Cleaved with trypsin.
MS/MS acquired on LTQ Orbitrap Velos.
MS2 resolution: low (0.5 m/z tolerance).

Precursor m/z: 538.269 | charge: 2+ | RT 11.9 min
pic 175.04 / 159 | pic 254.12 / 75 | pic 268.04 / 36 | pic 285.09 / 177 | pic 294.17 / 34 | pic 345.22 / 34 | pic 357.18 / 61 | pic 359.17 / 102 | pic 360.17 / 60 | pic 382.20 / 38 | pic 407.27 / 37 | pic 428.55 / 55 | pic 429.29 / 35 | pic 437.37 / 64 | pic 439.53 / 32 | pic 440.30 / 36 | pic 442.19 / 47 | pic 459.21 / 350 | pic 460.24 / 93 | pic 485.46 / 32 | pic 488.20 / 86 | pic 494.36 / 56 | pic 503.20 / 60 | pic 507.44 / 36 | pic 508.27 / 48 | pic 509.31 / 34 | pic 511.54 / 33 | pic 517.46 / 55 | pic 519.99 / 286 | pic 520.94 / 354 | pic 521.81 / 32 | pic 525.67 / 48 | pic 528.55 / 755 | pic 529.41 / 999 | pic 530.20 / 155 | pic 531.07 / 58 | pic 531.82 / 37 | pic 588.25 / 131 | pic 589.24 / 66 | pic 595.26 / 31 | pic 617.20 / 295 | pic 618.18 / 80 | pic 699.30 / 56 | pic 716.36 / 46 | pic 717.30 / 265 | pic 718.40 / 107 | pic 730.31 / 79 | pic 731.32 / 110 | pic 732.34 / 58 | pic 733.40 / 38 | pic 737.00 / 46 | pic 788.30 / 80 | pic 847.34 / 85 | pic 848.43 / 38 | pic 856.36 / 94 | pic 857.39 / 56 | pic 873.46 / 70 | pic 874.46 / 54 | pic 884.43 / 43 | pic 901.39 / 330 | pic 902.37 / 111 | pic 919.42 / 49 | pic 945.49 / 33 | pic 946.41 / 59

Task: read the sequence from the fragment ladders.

Precursor m/z 538.269 at 2+ works out to 1074.523 Da neutral mass.

y ions read from the C-terminal end; the starting point is water plus a proton (19.018):
y 345.22: +326.20 = perhaps Y + Y
y 459.21: +113.99 = N
y 588.25: +129.04 = E
y 717.30: +129.05 = E
y 873.46: +156.16 = R
Step from the last y ion to MH+: 202.07 = a gap (could be A + M, or D + S, or T + T, in either order)

Start at 1.007 (a proton) and follow the b series from the N-terminus:
b 359.17: +358.16 = an open gap
b 488.20: +129.03 = E
b 617.20: +129.00 = E
b 731.32: +114.12 = N
b 788.30: +56.98 = G
b 901.39: +113.09 = L/I
From the last b ion to the whole peptide (MH+, less water): 156.13 = R

Together the steps give [202.07]REENGLR, with each open stretch written as its mass. L stands for leucine or isoleucine, which have the same mass.

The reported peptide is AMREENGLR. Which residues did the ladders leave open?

The gap of 202.07 is AM, calculated 202.078.
Calculated mass 1074.524 Da; observed 1074.523 Da.

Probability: 99%
Fragment annotation:
mz,ion
529.41,p-H2O²⁺
459.21,y4
901.39,b8
617.20,b5
717.30,y6
175.04,y1 or a2
588.25,y5
902.37,b8+i
731.32,b6
718.40,y6+i
359.17,b3
856.36,y7-NH3
460.24,y4+i
488.20,b4
788.30,b7
618.18,b5+i
873.46,y7
732.34,b6+i
699.30,y6-H2O
857.39,y7-NH3+i
442.19,y4-NH3
884.43,b8-NH3
345.22,y3